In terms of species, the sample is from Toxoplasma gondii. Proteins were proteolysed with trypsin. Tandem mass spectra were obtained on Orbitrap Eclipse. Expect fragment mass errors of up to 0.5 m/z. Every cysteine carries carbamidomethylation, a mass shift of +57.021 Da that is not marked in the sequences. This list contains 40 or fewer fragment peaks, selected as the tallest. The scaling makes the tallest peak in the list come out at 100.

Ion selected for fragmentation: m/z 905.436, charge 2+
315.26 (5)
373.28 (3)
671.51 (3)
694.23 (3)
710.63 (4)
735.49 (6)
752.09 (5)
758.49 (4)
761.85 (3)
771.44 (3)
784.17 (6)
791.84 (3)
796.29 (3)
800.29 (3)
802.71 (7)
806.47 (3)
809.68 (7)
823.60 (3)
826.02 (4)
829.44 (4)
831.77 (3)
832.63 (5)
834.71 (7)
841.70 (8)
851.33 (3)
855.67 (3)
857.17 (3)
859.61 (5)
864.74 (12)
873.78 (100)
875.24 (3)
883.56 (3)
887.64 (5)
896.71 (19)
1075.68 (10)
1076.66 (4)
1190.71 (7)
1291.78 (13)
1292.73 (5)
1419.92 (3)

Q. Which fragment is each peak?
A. 896.71 (precursor-H2O++); 1291.78 (y12); 1075.68 (y10); 841.70 (y8-H2O); 834.71 (y15++); 1190.71 (y11); 784.17 (y14++); 735.49 (b7); 859.61 (y8); 1292.73 (y12 iso1); 315.26 (y3); 710.63 (y13++); 1076.66 (y10 iso1); 758.49 (y7); 1419.92 (y13); 373.28 (b4-H2O)

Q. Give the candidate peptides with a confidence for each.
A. AATM(+15.99)KTDSETGTREPAK - 0.99